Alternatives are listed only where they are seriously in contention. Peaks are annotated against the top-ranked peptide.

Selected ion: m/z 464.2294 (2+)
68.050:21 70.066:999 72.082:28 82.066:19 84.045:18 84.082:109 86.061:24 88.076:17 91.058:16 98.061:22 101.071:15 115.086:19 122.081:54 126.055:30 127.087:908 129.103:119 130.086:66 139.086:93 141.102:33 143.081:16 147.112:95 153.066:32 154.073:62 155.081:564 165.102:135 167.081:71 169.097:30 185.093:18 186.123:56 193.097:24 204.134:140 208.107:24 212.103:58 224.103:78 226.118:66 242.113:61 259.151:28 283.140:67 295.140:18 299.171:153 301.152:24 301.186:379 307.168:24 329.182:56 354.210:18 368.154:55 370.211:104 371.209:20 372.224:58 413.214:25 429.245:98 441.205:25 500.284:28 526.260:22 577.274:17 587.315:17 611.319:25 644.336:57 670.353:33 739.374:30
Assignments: 70.066: P immonium | 84.082: K-NH3 immonium | 129.103: y1-H2O+ | 130.086: y1-NH3+ | 143.081: a2+ | 147.112: y1+ | 153.066: b2-H2O+ | 186.123: y2-H2O+ | 204.134: y2+ | 226.118: int(GAP) | 283.140: int(GAPG) | 301.186: y3+ | 354.210: y4-H2O+ | 372.224: y4+ | 429.245: y5+ | 500.284: y6+ | 587.315: y7+ | 644.336: y8+ | 739.374: y9-H2O+
Call: GP[+15.9949]P[+15.9949]GSAGAPGK
P(correct): 0.75
Also possible: none

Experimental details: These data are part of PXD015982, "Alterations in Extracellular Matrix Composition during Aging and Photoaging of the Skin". The sample was prepared from Homo sapiens. Sample details: material: skin, hip; extract: insoluble ECM fraction (CNBr digest). Proteins were subjected to digestion with trypsin. Measurements were performed with LTQ Orbitrap Velos as the instrument.